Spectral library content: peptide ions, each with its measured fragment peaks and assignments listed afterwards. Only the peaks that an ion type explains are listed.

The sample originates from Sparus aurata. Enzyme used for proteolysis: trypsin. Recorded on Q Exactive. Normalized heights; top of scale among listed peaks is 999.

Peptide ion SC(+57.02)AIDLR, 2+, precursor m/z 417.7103
60.045;228 = a1
86.097;999 = imm. L/I
175.119;199 = y1
288.202;823 = y2
587.347;307 = y5
Assignment confidence: good, 90%

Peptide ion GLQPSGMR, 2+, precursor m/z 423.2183
60.045;37 = imm. S
70.065;205 = imm. P
84.045;318 = imm. Q-17
86.097;368 = imm. L/I
101.071;999 = imm. Q
104.053;22 = imm. M
112.087;20 = imm. R-17
143.117;738 = a2
158.092;31 = y1-17
171.112;314 = b2
175.118;154 = y1
185.091;15 = internal-PS
225.609;24 = y4^2
242.112;27 = internal-PSG
242.148;16 = internal-LQ
271.175;18 = a3
274.135;63 = y5^2
289.131;14 = y2-17
299.169;54 = b3
306.158;23 = y2
329.158;334 = y6-18^2
346.152;19 = y3-17
363.179;64 = y3
373.152;17 = internal-PSGM
433.183;24 = y4-17
450.210;173 = y4
529.252;36 = y5-18
530.234;50 = y5-17
547.263;962 = y5
657.310;22 = y6-18
658.293;80 = y6-17
675.320;86 = y6
Assignment confidence: firm, 99%

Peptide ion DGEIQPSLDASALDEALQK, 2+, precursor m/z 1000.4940
147.112;70 = y1
173.055;209 = b2
173.128;88 = internal-SL-28
187.070;49 = internal-GE
201.122;56 = internal-SL
215.138;52 = internal-EI-28
226.117;52 = internal-QP
242.148;154 = internal-IQ
243.133;51 = internal-EI
245.076;82 = internal-DE
258.144;62 = y2-17
284.087;95 = b3-18
300.154;58 = internal-GEI
302.097;999 = b3
387.186;99 = a4
388.254;49 = y3
413.200;56 = internal-PSLD
415.180;243 = b4
459.292;86 = y4
525.228;51 = b5-18
588.331;93 = y5
703.359;106 = y6
729.375;54 = y14^2
729.876;60 = y14^2 M+1
784.398;105 = y15-18^2
887.482;55 = y8
888.488;58 = y8 M+1
974.508;103 = y9
1045.546;86 = y10
1160.573;136 = y11
1439.719;97 = y14-18
1457.743;767 = y14
1568.766;104 = y15-17
Assignment confidence: firm, 99%